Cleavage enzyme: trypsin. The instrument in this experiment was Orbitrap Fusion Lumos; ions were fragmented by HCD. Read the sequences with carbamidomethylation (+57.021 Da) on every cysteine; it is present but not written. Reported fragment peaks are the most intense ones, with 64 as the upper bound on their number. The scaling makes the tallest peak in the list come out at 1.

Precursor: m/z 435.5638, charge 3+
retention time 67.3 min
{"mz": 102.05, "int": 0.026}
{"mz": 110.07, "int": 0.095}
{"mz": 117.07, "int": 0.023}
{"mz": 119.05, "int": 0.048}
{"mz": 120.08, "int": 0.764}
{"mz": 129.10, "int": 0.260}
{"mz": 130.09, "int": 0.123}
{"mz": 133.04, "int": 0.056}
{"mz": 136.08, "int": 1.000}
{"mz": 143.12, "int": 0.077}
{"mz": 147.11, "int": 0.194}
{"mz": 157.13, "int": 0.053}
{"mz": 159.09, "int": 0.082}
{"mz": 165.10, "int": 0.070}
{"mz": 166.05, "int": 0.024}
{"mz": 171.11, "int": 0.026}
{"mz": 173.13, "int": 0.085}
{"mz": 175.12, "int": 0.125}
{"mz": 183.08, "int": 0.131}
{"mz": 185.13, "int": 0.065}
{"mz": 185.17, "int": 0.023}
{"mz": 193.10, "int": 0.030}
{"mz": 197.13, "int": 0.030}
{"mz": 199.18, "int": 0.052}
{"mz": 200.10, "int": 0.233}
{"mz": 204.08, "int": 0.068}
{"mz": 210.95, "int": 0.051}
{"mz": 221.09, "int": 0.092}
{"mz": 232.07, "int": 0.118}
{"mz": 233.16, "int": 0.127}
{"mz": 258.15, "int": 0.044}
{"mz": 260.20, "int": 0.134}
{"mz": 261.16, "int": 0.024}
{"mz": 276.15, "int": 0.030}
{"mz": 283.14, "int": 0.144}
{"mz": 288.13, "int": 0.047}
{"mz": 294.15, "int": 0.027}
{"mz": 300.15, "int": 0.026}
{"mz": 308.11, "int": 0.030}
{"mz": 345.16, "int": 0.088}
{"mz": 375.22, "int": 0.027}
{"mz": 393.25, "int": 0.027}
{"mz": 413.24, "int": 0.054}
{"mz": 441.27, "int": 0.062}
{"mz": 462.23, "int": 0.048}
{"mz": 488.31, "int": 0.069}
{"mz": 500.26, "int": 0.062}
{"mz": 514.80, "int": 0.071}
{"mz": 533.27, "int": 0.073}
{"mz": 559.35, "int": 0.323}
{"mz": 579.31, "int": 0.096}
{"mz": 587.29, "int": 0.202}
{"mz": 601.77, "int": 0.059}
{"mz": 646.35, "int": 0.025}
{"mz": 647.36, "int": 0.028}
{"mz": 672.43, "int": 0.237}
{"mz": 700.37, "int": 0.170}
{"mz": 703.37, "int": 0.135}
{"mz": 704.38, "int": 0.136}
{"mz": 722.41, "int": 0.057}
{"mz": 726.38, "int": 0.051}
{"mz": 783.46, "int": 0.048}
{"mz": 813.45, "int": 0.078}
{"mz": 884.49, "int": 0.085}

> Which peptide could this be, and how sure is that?
IFCALLSTHSR, 0.99

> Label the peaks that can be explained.
110.07: immonium H; 120.08: immonium F; 133.04: immonium C(cam); 175.12: y1; 233.16: a2; 261.16: b2; 294.15: y5++; 345.16: internal-CAL; 500.26: y4; 587.29: y5; 700.37: y6; 813.45: y7; 884.49: y8

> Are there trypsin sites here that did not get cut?
No missed cleavages.

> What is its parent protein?
E1A-binding protein p400 (Ep400, Q8CHI8), residues 1882 to 1892.

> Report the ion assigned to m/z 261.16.
Peak m/z 261.16 -> b2: the first 2 residues (IF), charge 1+.

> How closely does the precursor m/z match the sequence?
By calculation the m/z is 435.5642, which means an error of -0.9 ppm.